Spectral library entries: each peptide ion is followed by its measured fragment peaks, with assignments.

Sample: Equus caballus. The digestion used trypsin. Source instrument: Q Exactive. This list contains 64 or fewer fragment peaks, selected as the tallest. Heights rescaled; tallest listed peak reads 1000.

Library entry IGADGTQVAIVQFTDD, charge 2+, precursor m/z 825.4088
m/z 101.071; y 266; id imm Q / m/z 117.103; y 90 / m/z 120.081; y 1000; id imm F / m/z 127.087; y 100 / m/z 129.066; y 124; id internal GA / m/z 134.045; y 132; id y1 / m/z 143.118; y 86; id a2 / m/z 171.077; y 245
m/z 171.113; y 129; id b2 / m/z 176.107; y 164 / m/z 185.129; y 96; id internal AI / m/z 185.165; y 89 / m/z 189.088; y 194; id internal TD-CO / m/z 217.082; y 517; id internal TD / m/z 221.129; y 245; id internal FT-CO / m/z 228.135; y 529; id internal QV
m/z 230.114; y 95; id internal TQ / m/z 231.061; y 52; id y2-H2O / m/z 231.113; y 208; id internal FT-H2O / m/z 242.150; y 90; id b3 / m/z 248.140; y 155; id internal QF-CO / m/z 249.072; y 480; id y2 / m/z 249.124; y 234; id internal FT / m/z 259.108; y 107
m/z 276.135; y 124; id internal QF / m/z 284.197; y 82; id internal VAI / m/z 299.172; y 123; id internal QVA / m/z 332.109; y 92; id y3-H2O / m/z 341.182; y 101 / m/z 346.140; y 55 / m/z 350.120; y 154; id y3 / m/z 357.177; y 86; id b4
m/z 360.156; y 131 / m/z 375.202; y 109; id internal VQF / m/z 381.214; y 81 / m/z 384.151; y 134 / m/z 386.204; y 55; id internal GTQV / m/z 412.256; y 101; id internal QVAI / m/z 474.200; y 90 / m/z 479.178; y 110; id y4-H2O
m/z 497.186; y 106; id y4 / m/z 607.236; y 95; id y5-H2O / m/z 625.295; y 125; id b7-H2O / m/z 629.288; y 98 / m/z 643.305; y 110; id b7 / m/z 742.374; y 123; id b8 / m/z 795.400; y 90; id b9-H2O / m/z 813.411; y 453; id b9
m/z 926.495; y 163; id b10 / m/z 1195.610; y 84
Assignment confidence: almost certain, 99%